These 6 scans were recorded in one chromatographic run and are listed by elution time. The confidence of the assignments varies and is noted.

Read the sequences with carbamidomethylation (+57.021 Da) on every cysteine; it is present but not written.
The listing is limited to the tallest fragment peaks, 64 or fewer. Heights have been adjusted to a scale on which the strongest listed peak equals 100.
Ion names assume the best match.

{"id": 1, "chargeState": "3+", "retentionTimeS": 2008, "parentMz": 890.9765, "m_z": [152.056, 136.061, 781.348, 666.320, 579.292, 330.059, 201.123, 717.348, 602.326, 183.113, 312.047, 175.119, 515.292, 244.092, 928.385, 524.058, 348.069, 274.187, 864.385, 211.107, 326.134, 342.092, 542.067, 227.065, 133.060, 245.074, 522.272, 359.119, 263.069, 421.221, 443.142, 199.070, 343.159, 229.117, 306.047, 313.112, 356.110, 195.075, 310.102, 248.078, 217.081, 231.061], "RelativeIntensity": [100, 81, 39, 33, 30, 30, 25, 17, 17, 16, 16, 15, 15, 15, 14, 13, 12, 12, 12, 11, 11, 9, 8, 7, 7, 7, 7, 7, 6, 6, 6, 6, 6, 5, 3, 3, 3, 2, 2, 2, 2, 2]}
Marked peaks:
175.119: y1
274.187: y2
421.221: y3
522.272: y4
579.292: y5
666.320: y6
781.348: y7
928.385: y8
229.117: b2
515.292: y5-64
602.326: y6-64
717.348: y7-64
864.385: y8-64
211.107: b2-18
326.134: b3-18
201.123: a2
343.159: internal VDQ
359.119: internal DQD
Shortlist: {"EVDQDDEENS(+79.97)EEDEM(+15.99)DSGTM(+15.99)VR": "probable, 90%"}

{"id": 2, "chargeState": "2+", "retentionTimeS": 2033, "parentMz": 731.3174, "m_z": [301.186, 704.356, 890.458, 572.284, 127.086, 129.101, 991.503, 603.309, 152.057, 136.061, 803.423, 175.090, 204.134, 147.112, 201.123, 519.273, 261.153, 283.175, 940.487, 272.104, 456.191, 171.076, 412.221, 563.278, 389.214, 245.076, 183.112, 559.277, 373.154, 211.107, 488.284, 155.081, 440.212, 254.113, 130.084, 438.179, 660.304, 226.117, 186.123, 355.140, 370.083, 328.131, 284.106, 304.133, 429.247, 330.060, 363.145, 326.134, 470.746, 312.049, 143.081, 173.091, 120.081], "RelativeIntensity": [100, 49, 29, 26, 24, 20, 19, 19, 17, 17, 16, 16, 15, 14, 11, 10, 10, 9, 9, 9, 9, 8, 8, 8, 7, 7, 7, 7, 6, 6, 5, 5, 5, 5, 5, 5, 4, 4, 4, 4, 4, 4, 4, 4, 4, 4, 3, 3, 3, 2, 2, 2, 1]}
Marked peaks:
147.112: y1
204.134: y2
301.186: y3
429.247: y4
603.309: y6
704.356: y7
803.423: y8
890.458: y9
991.503: y10
370.083: b3
129.101: y1-18
130.084: y1-17
186.123: y2-18
283.175: y3-18
412.221: y4-17
272.104: b3-98
373.154: b4-98
660.304: b7-98
175.090: a2
127.086: internal PG-28
155.081: internal PG
183.112: internal VT-18
201.123: internal VT
226.117: internal QP
Shortlist: {"AMS(+79.97)TTSVTSSQPGK": "confident, 98%"}

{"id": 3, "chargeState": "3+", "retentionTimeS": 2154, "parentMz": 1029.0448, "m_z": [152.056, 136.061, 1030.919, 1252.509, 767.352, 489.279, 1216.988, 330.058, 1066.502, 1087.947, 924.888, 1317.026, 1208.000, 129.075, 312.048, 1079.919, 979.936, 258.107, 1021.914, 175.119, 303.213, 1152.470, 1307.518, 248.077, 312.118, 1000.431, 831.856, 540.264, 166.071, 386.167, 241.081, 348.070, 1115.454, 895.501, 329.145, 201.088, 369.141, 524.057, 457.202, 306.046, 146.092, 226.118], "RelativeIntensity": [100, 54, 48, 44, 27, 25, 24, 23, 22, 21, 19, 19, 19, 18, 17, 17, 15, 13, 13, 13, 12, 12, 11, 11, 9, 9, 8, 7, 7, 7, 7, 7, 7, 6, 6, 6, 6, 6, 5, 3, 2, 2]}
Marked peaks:
175.119: y1
303.213: y2
489.279: y4
386.167: b4
457.202: b5
1079.919: y18-98^2
369.141: b4-17
Shortlist: {"GAQEAEENPDADREFDDES(+79.97)S(+79.97)EDGEKR": "possible, 60%"}

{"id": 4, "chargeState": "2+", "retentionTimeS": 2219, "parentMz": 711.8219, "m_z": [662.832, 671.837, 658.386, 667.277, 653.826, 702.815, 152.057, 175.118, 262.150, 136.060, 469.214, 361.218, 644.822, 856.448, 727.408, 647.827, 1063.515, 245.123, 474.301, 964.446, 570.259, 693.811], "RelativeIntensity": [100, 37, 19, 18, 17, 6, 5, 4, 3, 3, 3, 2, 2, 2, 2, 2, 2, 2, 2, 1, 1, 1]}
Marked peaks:
175.118: y1
262.150: y2
361.218: y3
474.301: y4
658.386: y6
469.214: b5
245.123: y2-17
727.408: y7-98
856.448: y8-98
667.277: b7-98
964.446: b10-98
1063.515: b11-98
662.832: precursor-98^2
702.815: precursor-18^2
Shortlist: {"(-17.03)-QGSGRES(+79.97)PSLVSR": "confident, 99%"}

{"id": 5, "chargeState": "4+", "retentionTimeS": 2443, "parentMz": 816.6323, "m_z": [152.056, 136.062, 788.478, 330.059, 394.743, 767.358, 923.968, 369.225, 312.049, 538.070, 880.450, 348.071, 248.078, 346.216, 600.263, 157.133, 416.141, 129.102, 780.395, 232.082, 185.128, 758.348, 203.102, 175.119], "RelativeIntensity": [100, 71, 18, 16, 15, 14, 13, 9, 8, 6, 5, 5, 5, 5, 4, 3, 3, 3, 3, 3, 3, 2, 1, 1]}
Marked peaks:
175.119: y1
369.225: y3
346.216: y6^2
788.478: y7
394.743: y7^2
185.128: b2
600.263: b6
780.395: y14-98^2
880.450: y16-98^2
923.968: y17-98^2
157.133: a2
416.141: internal DGNE
Shortlist: {"IADGNEITTGTM(+15.99)VSSIDSEKQDS(+79.97)PPPKPPR": "possible, 60%", "IADGNEITTGTM(+15.99)VSSIDS(+79.97)EKQDSPPPKPPR": "unlikely, 25%"}

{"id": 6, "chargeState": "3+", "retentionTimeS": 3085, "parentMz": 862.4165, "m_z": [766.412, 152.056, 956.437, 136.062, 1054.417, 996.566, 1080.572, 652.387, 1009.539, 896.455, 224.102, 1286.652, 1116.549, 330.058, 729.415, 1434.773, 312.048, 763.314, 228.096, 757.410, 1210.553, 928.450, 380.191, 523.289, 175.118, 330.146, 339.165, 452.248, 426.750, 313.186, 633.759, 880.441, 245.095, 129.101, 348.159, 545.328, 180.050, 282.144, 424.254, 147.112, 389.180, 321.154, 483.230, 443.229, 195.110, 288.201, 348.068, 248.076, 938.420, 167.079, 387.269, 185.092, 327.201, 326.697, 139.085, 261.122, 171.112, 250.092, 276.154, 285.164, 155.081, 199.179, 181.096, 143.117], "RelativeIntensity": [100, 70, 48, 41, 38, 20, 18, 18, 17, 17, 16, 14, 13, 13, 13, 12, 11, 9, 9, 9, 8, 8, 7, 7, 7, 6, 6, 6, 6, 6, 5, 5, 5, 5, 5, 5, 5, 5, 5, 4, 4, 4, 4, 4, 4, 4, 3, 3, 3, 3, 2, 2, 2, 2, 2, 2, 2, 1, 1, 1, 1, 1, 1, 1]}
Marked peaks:
175.118: y1
288.201: y2
387.269: y3
652.387: y6
326.697: y6^2
896.455: y8
1009.539: y9
1080.572: y10
1434.773: y14
766.412: y15^2
285.164: b2
1054.417: b9
757.410: y15-18^2
483.230: b4-98
956.437: b9-98
143.117: internal GL-28
167.079: internal PS-18
171.112: internal GL
185.092: internal PS
195.110: internal PP
282.144: internal PPS
339.165: internal PPSG
452.248: internal PPSGL
523.289: internal PPSGLA
Shortlist: {"RQES(+79.97)GSSLEPPSGLALEDGAHVLR": "possible, 40%", "RQESGS(+79.97)SLEPPSGLALEDGAHVLR": "unlikely, 25%", "RQESGSS(+79.97)LEPPSGLALEDGAHVLR": "unlikely, 25%"}

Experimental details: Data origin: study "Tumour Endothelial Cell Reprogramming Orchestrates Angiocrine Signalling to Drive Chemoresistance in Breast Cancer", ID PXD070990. The sample derives from Mus musculus. Recorded for this sample: strain: MMTV-PyMT tumour-derived cancer cells; material: cultured tumour epithelial cells; time: 2 days; extract: phosphopeptides (TiO2 enrichment). Digestion of the proteins employed trypsin. Mass spectrometer: Q Exactive.